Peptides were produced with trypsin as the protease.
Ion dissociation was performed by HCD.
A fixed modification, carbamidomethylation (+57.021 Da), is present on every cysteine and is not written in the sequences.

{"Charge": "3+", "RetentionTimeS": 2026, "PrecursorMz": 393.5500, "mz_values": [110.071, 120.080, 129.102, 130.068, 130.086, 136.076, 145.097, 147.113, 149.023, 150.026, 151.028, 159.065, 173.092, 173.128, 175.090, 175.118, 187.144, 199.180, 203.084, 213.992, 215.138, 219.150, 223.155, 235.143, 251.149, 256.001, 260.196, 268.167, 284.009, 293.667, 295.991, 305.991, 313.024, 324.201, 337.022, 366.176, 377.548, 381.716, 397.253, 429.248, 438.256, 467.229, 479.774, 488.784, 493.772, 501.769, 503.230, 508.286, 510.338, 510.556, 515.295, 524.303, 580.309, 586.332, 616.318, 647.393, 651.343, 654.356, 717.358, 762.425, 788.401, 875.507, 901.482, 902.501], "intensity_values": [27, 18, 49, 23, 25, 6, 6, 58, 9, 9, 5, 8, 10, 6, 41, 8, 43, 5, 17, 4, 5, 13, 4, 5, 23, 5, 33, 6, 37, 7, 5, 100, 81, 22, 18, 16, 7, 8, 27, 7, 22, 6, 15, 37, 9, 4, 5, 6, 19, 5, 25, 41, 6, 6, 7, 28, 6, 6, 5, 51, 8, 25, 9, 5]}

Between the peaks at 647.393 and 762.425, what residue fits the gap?
Here the gap is 115.032, a match for aspartate (D) with its residue mass of 115.027.

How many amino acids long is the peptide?
The peptide is 10 residues long.

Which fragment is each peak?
[(147.113, "y1+ +K"), (260.196, "y2+ +L"), (397.253, "y3+ +H"), (510.338, "y4+ +L"), (647.393, "y5+ +H"), (324.201, "y5++"), (762.425, "y6+ +D"), (381.716, "y6++"), (875.507, "y7+ +L"), (438.256, "y7++"), (488.784, "y8++ +T"), (524.303, "y9++ +A"), (203.084, "b2+ +MA"), (129.102, "y1-H2O+"), (130.086, "y1-NH3+"), (429.248, "y7-H2O++"), (479.774, "y8-H2O++"), (515.295, "y9-H2O++"), (175.090, "a2+"), (145.097, "internal AT-CO"), (173.092, "internal AT"), (187.144, "internal TL-CO"), (215.138, "internal TL"), (223.155, "internal HL-CO"), (251.149, "internal HL"), (366.176, "internal LDH"), (110.071, "immonium H")]

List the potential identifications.
MATLDHLHLK
Confidence: near certain

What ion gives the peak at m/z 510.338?
The ion y4+ gives the peak at m/z 510.338; it corresponds to the last 4 residues (LHLK), charge 1+.